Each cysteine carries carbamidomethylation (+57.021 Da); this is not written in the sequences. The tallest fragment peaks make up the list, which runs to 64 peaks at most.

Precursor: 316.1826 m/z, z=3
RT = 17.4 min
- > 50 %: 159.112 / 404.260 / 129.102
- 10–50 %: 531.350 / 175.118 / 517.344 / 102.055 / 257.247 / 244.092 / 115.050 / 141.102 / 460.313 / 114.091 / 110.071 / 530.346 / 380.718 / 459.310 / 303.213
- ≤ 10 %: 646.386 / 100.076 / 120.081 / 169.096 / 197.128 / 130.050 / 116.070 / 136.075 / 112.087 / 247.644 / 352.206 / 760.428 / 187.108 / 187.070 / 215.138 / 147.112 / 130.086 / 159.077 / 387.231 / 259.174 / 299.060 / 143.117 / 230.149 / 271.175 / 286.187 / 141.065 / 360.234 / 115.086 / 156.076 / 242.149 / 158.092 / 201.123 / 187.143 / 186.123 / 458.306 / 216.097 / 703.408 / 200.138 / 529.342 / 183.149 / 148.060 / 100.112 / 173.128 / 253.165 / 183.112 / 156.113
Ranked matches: {"SVGGEITKR": "99%"}
Molecular formula: C39H71N13O14
Share of listed intensity explained: 55%
Bond coverage: 7 of 8
Measured neutral mass: 945.526 Da
Order taken from the database: S1-V2
Fragment matches: 102.055 imm E, 112.087 imm R-NH3, 115.050 internal-GG, 158.092 y1-NH3, 159.077 internal-GE-CO, 159.112 a2, 169.096 b2-H2O, 175.118 y1, 187.070 internal-GE, 187.108 b2, 187.143 internal-IT-CO, 197.128 internal-IT-H2O, 215.138 internal-IT, 230.149 internal-TK, 244.092 internal-GGE, 259.174 y4²⁺, 286.187 y2-NH3, 303.213 y2, 352.206 y6²⁺, 380.718 y7²⁺, 387.231 y3-NH3, 404.260 y3, 517.344 y4, 646.386 y5, 703.408 y6, 760.428 y7

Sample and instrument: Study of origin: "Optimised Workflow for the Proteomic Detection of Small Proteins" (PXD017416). The sample under study is from Bacillus subtilis subsp. subtilis str. 168. The sample: strain: 168 trp+; material: cells (intracellular proteins); extract: Lys-C digest; method: Q Exactive, HCD. Ion dissociation was performed by HCD.